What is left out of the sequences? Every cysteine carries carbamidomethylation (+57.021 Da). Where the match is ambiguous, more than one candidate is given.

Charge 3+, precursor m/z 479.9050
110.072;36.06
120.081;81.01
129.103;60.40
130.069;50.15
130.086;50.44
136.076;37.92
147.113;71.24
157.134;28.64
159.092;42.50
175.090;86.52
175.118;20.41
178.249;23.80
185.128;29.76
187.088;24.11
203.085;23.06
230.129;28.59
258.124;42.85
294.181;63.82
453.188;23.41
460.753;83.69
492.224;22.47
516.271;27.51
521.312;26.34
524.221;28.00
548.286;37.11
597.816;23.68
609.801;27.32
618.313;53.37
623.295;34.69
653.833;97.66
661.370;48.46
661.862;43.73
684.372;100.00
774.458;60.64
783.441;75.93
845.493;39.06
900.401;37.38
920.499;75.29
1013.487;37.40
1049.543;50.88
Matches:
1. MAWEHVYNLFK: 99%
Formula: C69H96N16O16S; Monoisotopic mass: 1436.6911 Da; Precursor mass error: +1.4 ppm; Explained intensity: 68%; Bonds covered: 9 of 10; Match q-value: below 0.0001
Marked peaks: 147.113 y1, 294.181 y2, 521.312 y4, 684.372 y5, 783.441 y6, 920.499 y7, 460.753 y7++, 1049.543 y8, 618.313 y9++, 653.833 y10++, 203.085 b2, 129.103 y1-H2O, 130.086 y1-NH3, 516.271 y8-H2O++, 609.801 y9-NH3++, 175.090 a2, 230.129 int. AW-CO, 258.124 int. AW, 453.188 int. WEH, 110.072 immonium H, 120.081 immonium F, 136.076 immonium Y, 159.092 immonium W
Probably co-isolated: IALLEMIR [z=2] - 175.118 y1, 185.128 b2, 548.286 y4, 661.370 y5, 774.458 y6, 845.493 y7

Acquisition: Sample origin: Moorella thermoacetica ATCC 39073. Recorded for this sample: strain: ATCC 39073. Protease: trypsin. Fragmentation by HCD; spectra measured on Orbitrap Fusion Lumos.